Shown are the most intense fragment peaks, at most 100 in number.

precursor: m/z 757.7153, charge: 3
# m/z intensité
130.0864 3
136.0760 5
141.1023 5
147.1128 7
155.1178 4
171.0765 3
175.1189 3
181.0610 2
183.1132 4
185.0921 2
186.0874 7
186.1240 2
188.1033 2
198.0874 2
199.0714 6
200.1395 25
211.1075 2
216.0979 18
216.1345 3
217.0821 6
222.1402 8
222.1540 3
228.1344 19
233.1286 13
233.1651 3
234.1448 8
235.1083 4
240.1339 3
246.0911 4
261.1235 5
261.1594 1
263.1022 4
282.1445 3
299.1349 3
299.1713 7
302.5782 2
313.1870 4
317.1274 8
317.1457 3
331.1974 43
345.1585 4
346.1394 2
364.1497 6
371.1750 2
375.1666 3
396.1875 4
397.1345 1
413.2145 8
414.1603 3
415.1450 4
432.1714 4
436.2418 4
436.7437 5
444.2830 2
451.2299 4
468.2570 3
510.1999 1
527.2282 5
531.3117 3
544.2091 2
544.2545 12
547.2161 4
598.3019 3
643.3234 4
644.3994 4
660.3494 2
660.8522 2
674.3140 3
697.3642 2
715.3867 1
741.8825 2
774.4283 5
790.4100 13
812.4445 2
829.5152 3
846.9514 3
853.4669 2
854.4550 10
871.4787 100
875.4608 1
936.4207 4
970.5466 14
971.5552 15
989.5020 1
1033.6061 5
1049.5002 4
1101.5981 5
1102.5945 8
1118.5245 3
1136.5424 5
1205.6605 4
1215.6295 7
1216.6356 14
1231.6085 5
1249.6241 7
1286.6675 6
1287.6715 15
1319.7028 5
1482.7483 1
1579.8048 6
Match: TNTDFLPYNGDGFK[+57.0215]LSIPSK
Confidence: 90%
Formula: C103H155N25O33
Theoretical neutral mass: 2270.1219 Da
Precursor mass error: +0.9 ppm
Matched intensity: 30%
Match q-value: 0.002
From protein: 23 kDa subunit of oxygen evolving system of photosystem II (KK1_005944, A0A151U238)
Protein's organism: Cajanus cajan
Precursor neutral mass: 2270.124 Da
Residues the ladder does not order: T1-N2, G10-D11, G12-F13
Identified fragments: 130.0864 = y1-NH3 | 136.0760 = immonium Y | 147.1128 = y1 | 188.1033 = a2 | 198.0874 = b2-H2O | 199.0714 = b2-NH3 | 216.0979 = b2 | 216.1345 = y2-H2O | 234.1448 = y2 | 299.1349 = b3-H2O | 313.1870 = y3-H2O | 317.1457 = b3 | 331.1974 = y3 | 346.1394 = int(TDF-H2O) | 364.1497 = int(TDF) | 375.1666 = int(PYN) | 414.1603 = b4-H2O | 415.1450 = b4-NH3 | 432.1714 = b4 | 444.2830 = y4 | 531.3117 = y5 | 547.2161 = int(PYNGD) | 644.3994 = y6 | 660.3494 = y12²⁺ | 660.8522 = y12²⁺ 13C | 674.3140 = b6-H2O | 741.8825 = y13²⁺ | 790.4100 = y14²⁺ | 829.5152 = y7 | 846.9514 = y15²⁺ | 1033.6061 = y9 | 1205.6605 = y11 | 1319.7028 = y12 | 1482.7483 = y13 | 1579.8048 = y14

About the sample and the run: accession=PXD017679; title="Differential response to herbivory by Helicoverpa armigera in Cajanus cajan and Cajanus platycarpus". Material from Cajanus cajan was analysed. The sample: material: leaf. The protease used was trypsin. Acquisition instrument: Q Exactive HF.